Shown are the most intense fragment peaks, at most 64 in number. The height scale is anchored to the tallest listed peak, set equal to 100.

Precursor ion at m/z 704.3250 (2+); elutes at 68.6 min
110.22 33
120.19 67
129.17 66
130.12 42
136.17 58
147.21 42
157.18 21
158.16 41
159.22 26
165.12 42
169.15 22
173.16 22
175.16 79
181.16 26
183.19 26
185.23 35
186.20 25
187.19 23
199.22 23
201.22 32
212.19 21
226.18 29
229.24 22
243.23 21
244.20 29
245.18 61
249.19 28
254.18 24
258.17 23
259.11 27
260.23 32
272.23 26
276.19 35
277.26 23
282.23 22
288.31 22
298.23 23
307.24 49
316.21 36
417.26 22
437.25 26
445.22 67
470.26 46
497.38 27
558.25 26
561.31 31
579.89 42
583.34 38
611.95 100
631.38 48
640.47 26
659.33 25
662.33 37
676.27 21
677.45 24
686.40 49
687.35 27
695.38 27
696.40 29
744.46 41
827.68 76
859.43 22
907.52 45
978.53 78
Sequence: M(+15.99)QSWYLLYC(+57.02)K
Est. probability: 0.99
Mods: oxidation on M1 and carbamidomethylation on C9
Monoisotopic mass: 1406.6363 Da
Precursor neutral mass: 1406.635 Da
Residues whose order the peaks leave open: M1-Q2, S3-W4
Assigned peaks: 147.21 = y1, 307.24 = y2, 470.26 = y3, 583.34 = y4, 696.40 = y5, 859.43 = y6, 276.19 = b2, 129.17 = y1-H2O, 258.17 = b2-H2O, 259.11 = b2-NH3, 120.19 = a1, 136.17 = Imm-Y

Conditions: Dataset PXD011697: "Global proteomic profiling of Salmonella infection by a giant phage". The biological material was derived from Salmonella phage SPN3US. Sample details: material: cells; medium: M9CA medium with glucose. Proteins were digested with trypsin. Mass spectrometer used: Orbitrap Fusion Lumos. Expect fragment mass errors of up to 0.5 m/z.